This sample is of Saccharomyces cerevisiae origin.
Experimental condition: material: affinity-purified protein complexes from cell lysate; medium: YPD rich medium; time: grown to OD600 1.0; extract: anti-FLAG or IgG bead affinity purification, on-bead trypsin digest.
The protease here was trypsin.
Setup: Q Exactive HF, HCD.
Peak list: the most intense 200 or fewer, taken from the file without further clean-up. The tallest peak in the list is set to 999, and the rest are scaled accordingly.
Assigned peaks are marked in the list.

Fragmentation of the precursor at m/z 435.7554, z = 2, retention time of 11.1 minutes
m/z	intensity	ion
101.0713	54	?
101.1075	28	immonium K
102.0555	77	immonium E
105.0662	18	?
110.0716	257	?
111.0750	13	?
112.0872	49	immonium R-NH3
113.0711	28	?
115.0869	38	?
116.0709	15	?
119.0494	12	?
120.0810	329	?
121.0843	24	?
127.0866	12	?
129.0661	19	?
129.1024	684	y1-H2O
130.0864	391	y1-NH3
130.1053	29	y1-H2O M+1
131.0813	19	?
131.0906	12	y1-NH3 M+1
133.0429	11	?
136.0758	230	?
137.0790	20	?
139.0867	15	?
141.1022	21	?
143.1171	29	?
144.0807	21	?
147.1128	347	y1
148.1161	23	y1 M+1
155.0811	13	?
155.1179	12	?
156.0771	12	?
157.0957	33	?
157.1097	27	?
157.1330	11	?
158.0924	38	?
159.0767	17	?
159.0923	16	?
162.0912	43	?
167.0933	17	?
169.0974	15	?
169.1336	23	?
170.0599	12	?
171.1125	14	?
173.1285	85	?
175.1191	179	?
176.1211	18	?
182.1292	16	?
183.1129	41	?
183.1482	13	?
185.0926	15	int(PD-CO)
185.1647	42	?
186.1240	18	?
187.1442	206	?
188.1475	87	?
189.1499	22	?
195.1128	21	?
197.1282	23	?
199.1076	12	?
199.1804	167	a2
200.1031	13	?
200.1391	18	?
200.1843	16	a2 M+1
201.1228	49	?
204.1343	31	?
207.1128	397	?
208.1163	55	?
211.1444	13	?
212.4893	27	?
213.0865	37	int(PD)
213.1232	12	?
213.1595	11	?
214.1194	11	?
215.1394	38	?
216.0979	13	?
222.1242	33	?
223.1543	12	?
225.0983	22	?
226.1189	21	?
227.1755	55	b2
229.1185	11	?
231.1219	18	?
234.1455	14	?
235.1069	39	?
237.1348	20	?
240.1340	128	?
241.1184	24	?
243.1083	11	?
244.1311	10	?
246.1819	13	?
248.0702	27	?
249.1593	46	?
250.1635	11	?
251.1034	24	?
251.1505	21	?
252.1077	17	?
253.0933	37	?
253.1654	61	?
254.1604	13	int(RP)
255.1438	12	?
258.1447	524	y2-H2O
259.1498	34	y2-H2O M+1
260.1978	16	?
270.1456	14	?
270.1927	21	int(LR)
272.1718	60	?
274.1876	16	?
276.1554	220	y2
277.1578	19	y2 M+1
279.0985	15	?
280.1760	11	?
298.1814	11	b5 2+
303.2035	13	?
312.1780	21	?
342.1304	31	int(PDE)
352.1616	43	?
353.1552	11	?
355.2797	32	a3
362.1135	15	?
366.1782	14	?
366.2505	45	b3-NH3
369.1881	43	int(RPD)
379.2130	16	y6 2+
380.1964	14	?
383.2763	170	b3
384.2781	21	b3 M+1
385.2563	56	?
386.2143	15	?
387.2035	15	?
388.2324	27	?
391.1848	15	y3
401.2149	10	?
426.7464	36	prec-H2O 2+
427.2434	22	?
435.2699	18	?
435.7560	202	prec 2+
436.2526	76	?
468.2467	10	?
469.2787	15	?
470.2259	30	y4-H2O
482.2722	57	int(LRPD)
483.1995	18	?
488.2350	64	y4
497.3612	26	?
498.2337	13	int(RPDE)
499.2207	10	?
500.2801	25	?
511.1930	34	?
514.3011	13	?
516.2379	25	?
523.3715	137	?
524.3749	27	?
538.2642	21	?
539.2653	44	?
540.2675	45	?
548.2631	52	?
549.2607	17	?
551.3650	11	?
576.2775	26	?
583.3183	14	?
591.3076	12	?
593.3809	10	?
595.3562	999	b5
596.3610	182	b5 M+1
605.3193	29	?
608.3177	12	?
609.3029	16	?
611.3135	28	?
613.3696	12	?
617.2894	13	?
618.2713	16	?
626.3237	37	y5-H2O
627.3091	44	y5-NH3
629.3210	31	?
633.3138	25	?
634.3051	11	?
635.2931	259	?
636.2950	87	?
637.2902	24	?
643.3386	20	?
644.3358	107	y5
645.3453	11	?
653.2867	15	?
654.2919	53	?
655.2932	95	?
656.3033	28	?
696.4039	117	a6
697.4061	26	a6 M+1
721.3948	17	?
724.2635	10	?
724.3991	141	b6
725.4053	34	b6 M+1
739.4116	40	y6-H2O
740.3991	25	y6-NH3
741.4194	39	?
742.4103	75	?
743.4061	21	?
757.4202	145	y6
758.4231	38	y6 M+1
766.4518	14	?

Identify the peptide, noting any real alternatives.
LLRPDEK, probability 98%

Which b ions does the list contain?
b2, b3, b5 and b6.

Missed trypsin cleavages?
None were missed.

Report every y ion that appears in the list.
y1, y2, y3, y4, y5 and y6.

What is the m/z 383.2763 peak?
m/z: 383.2763 | Ion: b3 | Description: the first 3 residues (LLR), charge 1+